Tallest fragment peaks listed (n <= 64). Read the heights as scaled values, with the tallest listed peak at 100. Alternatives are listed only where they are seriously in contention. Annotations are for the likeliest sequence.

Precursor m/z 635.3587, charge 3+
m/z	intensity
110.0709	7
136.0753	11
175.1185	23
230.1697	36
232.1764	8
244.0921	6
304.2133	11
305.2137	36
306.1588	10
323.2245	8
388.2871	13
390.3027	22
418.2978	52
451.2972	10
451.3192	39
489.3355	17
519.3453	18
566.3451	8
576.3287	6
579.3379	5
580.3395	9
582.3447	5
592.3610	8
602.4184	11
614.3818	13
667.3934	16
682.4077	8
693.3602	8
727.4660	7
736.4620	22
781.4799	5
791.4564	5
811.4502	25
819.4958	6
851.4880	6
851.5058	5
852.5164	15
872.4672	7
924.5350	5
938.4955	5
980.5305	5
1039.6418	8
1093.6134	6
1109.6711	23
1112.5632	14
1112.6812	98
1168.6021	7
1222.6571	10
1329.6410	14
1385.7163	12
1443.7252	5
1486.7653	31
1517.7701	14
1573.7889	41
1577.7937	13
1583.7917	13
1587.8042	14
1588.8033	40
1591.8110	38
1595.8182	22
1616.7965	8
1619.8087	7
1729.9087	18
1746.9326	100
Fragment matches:
175.1185  y1 +R
304.2133  y2 2+ +K[TMTpro]
736.4620  y3 +E
851.4880  y4 +D
980.5305  y5 +E
1093.6134  y6 +I
1222.6571  y7 +E
1385.7163  y8 +Y
693.3602  y8 2+
1486.7653  y9 +T
418.2978  b1 +[TMTpro]-L
519.3453  b2 +T
682.4077  b3 +Y
811.4502  b4 +E
924.5350  b5 +I
1168.6021  b7 +ED
390.3027  a1
136.0753  immonium Y
305.2137  intact tag
Call: [TMTpro]-LTYEIEDEK[TMTpro]R (prob. 0.99)
Elemental formula: C72[13C]14H140N16[15N]4O27; Error: -0.3 ppm; Cleavages seen: 9 of 9; Source protein: Desmoplakin (Dsp, E9Q557); Protein positions: 1126-1135; Observed mass: 1903.054 Da; Order not shown by the fragments: none

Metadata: The specimen is from Mus musculus. Experimental condition: material: chondrocytes; extract: total protein (unenriched); fraction: 12. Enzyme: trypsin. These spectra were measured on Orbitrap Fusion Lumos.